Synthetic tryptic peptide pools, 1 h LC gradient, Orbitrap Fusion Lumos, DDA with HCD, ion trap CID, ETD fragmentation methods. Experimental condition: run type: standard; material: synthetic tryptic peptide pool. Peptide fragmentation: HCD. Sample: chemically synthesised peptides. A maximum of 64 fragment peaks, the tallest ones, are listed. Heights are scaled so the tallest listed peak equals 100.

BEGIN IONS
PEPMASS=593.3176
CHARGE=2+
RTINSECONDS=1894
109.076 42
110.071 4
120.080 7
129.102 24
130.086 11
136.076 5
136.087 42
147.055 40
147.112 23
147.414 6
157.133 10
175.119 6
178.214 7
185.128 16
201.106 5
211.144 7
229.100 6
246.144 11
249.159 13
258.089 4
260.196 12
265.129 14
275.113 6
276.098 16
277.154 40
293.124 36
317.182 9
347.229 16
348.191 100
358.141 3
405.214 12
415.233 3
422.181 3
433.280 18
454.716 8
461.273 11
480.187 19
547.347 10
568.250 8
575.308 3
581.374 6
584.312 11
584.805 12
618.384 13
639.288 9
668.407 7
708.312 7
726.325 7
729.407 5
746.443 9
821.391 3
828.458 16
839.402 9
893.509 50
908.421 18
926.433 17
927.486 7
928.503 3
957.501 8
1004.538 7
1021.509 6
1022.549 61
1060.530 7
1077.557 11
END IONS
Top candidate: (+26)-HEFQASLSLK
Match confidence: 0.50
Alternative assignments: none of these 0.50
Measured neutral mass: 1184.621 Da
Matched peaks:
- 110.071: immonium H
- 120.080: immonium F
- 129.102: y1-H2O
- 130.086: y1-NH3
- 136.087: a1
- 147.112: y1
- 260.196: y2
- 265.129: a2
- 275.113: b2-H2O
- 293.124: b2
- 347.229: y3
- 422.181: b3-H2O
- 454.716: b8-H2O++
- 547.347: y5
- 568.250: b4
- 584.312: prec-H2O++
- 584.805: prec-NH3++
- 618.384: y6
- 639.288: b5
- 708.312: b6-H2O
- 726.325: b6
- 729.407: y7-NH3
- 746.443: y7
- 821.391: b7-H2O
- 839.402: b7
- 893.509: y8
- 908.421: b8-H2O
- 926.433: b8
- 1004.538: y9-H2O
- 1021.509: b9-H2O
- 1022.549: y9